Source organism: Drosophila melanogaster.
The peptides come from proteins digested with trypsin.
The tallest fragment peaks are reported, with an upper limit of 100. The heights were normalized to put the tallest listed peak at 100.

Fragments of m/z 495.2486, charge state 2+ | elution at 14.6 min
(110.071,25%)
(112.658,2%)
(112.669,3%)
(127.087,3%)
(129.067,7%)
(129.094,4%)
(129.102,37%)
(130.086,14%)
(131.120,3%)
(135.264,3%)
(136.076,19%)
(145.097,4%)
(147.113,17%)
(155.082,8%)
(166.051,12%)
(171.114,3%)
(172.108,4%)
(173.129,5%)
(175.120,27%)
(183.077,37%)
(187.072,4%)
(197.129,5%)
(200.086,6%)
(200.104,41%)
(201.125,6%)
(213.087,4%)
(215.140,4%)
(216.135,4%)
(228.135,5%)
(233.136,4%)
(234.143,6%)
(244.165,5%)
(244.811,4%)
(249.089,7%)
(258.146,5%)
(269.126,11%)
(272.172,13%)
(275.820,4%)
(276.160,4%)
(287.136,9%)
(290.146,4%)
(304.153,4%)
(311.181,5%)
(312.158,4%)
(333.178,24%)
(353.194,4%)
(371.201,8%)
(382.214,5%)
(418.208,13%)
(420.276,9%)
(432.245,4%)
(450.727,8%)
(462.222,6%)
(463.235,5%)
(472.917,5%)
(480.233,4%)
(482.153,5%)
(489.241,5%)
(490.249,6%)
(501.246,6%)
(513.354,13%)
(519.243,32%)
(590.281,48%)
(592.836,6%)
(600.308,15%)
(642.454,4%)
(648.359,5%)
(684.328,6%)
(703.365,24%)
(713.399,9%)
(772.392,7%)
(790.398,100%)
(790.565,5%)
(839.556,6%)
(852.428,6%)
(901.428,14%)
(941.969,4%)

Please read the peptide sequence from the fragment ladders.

Charge 2+ and m/z 495.2486 put the neutral mass of the precursor at 988.483 Da.

Starting from water plus a proton (19.018), the y series reads from the C-terminus:
y1 147.113: +128.095 = K
y2 276.160: +129.047 = E
y3 333.178: +57.018 = G
y4 462.222: +129.044 = E
y5 519.243: +57.021 = G
y6 590.281: +71.038 = A
y7 703.365: +113.084 = L/I
y8 790.398: +87.033 = S
Subtract the last y ion from the whole peptide (MH+): 199.09 = a gap consistent with A + Q

Starting from a proton (1.007), the b series reads from the N-terminus:
b2 200.104: +199.097 = a gap consistent with A + Q
b3 287.136: +87.032 = S

Combined: [gap 199.097]SLAGEGEK. These steps give only the mass of each gap. L is written for L/I.

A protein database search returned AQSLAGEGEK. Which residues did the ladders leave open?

199.097 = AQ (calculated 199.096)
Whole peptide: calculated 988.483 Da, measured 988.483.

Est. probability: 0.99
Marked peaks:
ion	m/z
y8	790.398
y6	590.281
b2	200.104
b2-NH3	183.077
y1-H2O	129.102
y5	519.243
y7	703.365
y3	333.178
y1	147.113
y1-NH3	130.086
y9-NH3	901.428
b3-H2O	269.126
b3	287.136
y9-H2O^2	450.727
int AG	129.067
y8-H2O	772.392
y4	462.222
int SL	201.125
y2-H2O	258.146
b4-H2O	382.214
int SL-CO	173.129
int GE	187.072
a2	172.108
y2	276.160